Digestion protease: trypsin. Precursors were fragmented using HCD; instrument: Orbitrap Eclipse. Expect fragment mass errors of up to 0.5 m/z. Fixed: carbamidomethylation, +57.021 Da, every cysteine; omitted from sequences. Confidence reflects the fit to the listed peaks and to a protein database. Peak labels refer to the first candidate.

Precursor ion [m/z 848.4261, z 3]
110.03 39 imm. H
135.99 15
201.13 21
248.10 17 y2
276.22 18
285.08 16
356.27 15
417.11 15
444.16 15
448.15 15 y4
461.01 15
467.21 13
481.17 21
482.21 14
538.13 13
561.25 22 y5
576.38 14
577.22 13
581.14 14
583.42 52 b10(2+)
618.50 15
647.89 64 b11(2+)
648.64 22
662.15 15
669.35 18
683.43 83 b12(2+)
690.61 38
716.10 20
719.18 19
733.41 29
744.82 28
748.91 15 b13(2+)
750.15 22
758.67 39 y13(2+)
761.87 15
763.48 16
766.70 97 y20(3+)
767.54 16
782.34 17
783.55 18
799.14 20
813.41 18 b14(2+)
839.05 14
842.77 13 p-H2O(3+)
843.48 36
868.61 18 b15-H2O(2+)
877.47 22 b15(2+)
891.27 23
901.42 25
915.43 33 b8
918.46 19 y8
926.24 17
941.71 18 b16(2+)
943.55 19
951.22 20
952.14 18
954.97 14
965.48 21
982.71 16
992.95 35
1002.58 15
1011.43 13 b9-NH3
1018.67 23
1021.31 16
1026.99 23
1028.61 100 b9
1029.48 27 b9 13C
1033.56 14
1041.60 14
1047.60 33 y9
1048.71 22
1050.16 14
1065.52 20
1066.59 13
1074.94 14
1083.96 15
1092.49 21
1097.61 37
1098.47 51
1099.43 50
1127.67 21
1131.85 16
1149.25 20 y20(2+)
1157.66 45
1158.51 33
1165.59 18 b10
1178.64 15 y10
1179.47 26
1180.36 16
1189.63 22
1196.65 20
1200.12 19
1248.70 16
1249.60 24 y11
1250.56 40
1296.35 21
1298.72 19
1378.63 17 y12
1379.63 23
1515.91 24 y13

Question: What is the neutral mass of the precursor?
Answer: Mass (neutral) 2542.256 Da, computed as (m/z − 1.00728) × 3.

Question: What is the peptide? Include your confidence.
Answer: MDVRDQVAIHEAMEQQTISITK - high, 99%

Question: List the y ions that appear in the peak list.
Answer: y2, y4, y5, y8, y9, y10, y11, y12, y13 and y20.

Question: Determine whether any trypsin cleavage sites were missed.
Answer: Missed after R4; count 1.

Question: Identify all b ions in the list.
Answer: b8, b9, b10, b11, b12, b13, b14, b15 and b16.